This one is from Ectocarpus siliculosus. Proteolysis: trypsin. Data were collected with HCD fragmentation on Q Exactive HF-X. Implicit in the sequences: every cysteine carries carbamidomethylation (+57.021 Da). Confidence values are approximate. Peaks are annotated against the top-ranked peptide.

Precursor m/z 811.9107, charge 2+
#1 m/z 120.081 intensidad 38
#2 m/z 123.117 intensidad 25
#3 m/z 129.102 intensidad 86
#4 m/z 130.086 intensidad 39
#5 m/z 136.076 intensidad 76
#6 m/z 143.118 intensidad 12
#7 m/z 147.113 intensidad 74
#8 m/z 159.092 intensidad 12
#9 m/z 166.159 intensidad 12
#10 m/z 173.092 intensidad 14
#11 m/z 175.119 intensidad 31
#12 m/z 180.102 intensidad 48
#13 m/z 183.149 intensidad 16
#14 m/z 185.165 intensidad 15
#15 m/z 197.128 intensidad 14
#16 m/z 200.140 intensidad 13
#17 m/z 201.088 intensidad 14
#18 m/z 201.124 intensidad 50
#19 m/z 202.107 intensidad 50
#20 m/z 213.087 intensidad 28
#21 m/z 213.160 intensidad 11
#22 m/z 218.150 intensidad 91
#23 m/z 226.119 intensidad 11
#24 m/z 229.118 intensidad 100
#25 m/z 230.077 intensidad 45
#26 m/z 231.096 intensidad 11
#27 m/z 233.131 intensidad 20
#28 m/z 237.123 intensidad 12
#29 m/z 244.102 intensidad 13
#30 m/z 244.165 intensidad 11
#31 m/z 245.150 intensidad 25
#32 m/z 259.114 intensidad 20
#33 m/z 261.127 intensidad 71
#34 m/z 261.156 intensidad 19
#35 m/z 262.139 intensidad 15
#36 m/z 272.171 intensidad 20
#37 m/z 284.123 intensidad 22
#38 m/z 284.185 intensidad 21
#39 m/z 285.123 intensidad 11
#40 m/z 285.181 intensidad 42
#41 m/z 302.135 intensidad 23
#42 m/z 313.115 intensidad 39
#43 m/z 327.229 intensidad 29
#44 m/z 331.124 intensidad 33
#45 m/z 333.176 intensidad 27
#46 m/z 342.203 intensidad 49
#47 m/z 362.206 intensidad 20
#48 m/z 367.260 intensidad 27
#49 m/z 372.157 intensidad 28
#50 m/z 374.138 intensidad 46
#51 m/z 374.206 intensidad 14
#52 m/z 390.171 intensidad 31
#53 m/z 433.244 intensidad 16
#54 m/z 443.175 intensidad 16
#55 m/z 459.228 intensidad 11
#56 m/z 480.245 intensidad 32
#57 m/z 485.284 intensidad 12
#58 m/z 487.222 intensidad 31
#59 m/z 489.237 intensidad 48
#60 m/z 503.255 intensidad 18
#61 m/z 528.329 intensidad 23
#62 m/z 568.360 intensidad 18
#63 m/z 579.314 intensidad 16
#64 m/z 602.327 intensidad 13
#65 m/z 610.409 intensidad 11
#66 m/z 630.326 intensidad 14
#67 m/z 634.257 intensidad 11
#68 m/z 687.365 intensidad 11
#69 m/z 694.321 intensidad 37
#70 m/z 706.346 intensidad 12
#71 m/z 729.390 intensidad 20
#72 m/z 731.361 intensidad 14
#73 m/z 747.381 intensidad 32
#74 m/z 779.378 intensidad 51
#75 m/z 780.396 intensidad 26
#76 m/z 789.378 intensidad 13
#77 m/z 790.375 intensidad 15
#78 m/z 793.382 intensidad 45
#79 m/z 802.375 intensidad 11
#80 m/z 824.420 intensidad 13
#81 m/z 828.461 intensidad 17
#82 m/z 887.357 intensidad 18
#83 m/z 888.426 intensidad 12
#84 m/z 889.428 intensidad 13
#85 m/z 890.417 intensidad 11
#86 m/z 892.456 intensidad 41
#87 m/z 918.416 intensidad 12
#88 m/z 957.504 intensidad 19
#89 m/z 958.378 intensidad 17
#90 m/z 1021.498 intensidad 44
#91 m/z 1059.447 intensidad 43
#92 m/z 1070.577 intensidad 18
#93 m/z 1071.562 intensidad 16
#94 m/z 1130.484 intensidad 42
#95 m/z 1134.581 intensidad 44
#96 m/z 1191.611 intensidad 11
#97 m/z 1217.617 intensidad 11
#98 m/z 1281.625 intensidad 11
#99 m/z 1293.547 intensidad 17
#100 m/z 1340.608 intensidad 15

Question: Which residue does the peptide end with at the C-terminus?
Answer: Lysine, symbol K.

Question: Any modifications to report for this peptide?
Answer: Yes, the peptide bears oxidation on M4 and oxidation on M10.

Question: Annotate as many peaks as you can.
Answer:
147.113 y1
261.156 y2
362.206 y3
433.244 y4
694.321 y6
793.382 y7
892.456 y8
1021.498 y9
1134.581 y10
1281.625 y11
229.118 b2
342.203 b3
489.237 b4
602.327 b5
731.361 b6
129.102 y1-H2O
130.086 y1-NH3
729.390 y7-CH4SO
828.461 y8-CH4SO
957.504 y9-CH4SO
1217.617 y11-CH4SO
201.124 a2
372.157 internal ELM[Oxidation]-H2O
390.171 internal ELM[Oxidation]
503.255 internal ELM[Oxidation]L

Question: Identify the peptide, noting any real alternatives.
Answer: VELM[Oxidation]LEVVNM[Oxidation]ATNK
ID confidence: 99%

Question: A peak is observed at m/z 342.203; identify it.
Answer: Peak at m/z 342.203, assigned b3: the first 3 residues (VEL), charge 1+.